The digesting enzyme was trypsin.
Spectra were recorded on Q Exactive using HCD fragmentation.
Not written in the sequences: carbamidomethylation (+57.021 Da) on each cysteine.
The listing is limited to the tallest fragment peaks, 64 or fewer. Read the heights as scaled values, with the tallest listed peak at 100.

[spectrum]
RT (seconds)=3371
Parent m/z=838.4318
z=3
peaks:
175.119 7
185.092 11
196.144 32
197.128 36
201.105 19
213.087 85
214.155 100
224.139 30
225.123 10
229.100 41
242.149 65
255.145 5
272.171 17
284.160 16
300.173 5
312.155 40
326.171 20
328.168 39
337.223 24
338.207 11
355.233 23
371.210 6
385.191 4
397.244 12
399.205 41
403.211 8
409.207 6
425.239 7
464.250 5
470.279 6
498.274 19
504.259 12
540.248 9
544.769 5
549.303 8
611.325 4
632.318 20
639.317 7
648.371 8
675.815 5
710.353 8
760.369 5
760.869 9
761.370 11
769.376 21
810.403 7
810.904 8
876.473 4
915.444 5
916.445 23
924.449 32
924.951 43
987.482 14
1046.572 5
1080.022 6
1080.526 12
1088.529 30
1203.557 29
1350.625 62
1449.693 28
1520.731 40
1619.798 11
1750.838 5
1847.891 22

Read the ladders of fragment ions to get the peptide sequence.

The precursor at m/z 838.4318, charge 3+, has a neutral mass of 2512.274 Da.

We read the y series from the C-terminus, starting from water plus a proton (19.018):
y1 175.119: +156.101 = R
y2 272.171: +97.052 = P
y3 403.211: +131.040 = M
y4 504.259: +101.048 = T
y5 632.318: +128.059 = Q
y6 769.376: +137.058 = H
y7 916.445: +147.069 = F
y8 987.482: +71.037 = A
y9 1088.529: +101.047 = T
y10 1203.557: +115.028 = D
y11 1350.625: +147.068 = F
y12 1449.693: +99.068 = V
y13 1520.731: +71.038 = A
y14 1619.798: +99.067 = V
y15 1750.838: +131.040 = M
y16 1847.891: +97.053 = P
Whole peptide (MH+) minus the last y ion: 665.39 = a gap (residues unknown)

Here is the b series, read from the N-terminus and starting from a proton (1.007):
b2 242.149: +241.142 = a gap that may be L/I + Q (this step gives no order)
b3 355.233: +113.084 = L/I

Across the two ladders, b 355.233 to the complement of y 1847.891: 311.16 = a gap (residues unknown)

So far the sequence reads [241.142]L[311.16]PMVAVFDTAFHQTMPR, with masses in place of the unread parts. I and L are not distinguished.

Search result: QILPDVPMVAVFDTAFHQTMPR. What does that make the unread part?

241.142 = QI (calculated 241.143)
311.16 = PDV (calculated 311.148)
The peptide's calculated mass is 2512.261 Da.

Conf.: 99%
Peak labels: 175.119 y1, 272.171 y2, 403.211 y3, 504.259 y4, 632.318 y5, 769.376 y6, 385.191 y6^2, 916.445 y7, 987.482 y8, 1088.529 y9, 544.769 y9^2, 1203.557 y10, 1350.625 y11, 675.815 y11^2, 1449.693 y12, 1520.731 y13, 760.869 y13^2, 1619.798 y14, 810.403 y14^2, 1750.838 y15, 1847.891 y16, 924.449 y16^2, 1080.022 y19^2, 242.149 b2, 355.233 b3, 255.145 y2-NH3, 915.444 y16-H2O^2, 224.139 b2-H2O, 225.123 b2-NH3, 337.223 b3-H2O, 338.207 b3-NH3, 549.303 b5-H2O, 648.371 b6-H2O, 1046.572 b10-H2O, 214.155 a2, 185.092 int. PD-CO, 197.128 int. VP, 201.105 int. PM-CO, 213.087 int. PD, 229.100 int. PM, 312.155 int. PDV, 326.171 int. LPD, 328.168 int. VPM, 399.205 int. PMVA, 409.207 int. PDVP, 425.239 int. LPDV, 498.274 int. PMVAV, 540.248 int. PDVPM, 639.317 int. PDVPMV, 761.370 y13^2+i, 810.904 y14^2+i, 924.951 y16^2+i, 1080.526 y19^2+i